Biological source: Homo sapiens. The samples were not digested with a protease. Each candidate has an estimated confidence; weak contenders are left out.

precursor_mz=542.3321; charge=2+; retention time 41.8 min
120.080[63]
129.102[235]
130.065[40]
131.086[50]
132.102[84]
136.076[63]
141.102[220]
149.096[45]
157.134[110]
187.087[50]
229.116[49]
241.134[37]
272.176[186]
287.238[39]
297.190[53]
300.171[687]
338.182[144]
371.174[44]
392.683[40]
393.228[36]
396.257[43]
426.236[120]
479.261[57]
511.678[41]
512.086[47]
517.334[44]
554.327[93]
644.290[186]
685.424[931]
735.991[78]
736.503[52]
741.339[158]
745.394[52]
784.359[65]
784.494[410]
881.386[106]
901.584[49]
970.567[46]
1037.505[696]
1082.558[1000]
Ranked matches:
* IWVPAKEKL (0.99)
Mods: none
Molecular formula: C53H86N12O12
Calculated mass: 1082.6488 Da
Intensity explained: 41%
Bond coverage: 5 of 8
Protein's organism: Homo sapiens
Measured neutral mass: 1082.650 Da
Order not fixed by the main ion series: P4-A5, K6-K8
Assignments:
120.080[63] = ?
129.102[235] = ?
130.065[40] = ?
131.086[50] = ?
132.102[84] = y1
136.076[63] = ?
141.102[220] = ?
149.096[45] = ?
157.134[110] = ?
187.087[50] = ?
229.116[49] = ?
241.134[37] = ?
272.176[186] = a2
287.238[39] = ?
297.190[53] = internal PAK
300.171[687] = b2
338.182[144] = ?
371.174[44] = ?
392.683[40] = ?
393.228[36] = ?
396.257[43] = internal VPAK
426.236[120] = internal PAKE
479.261[57] = ?
511.678[41] = ?
512.086[47] = ?
517.334[44] = y4
554.327[93] = internal PAKEK
644.290[186] = ?
685.424[931] = y6
735.991[78] = ?
736.503[52] = ?
741.339[158] = ?
745.394[52] = ?
784.359[65] = ?
784.494[410] = y7
881.386[106] = ?
901.584[49] = ?
970.567[46] = y8
1037.505[696] = ?
1082.558[1000] = ?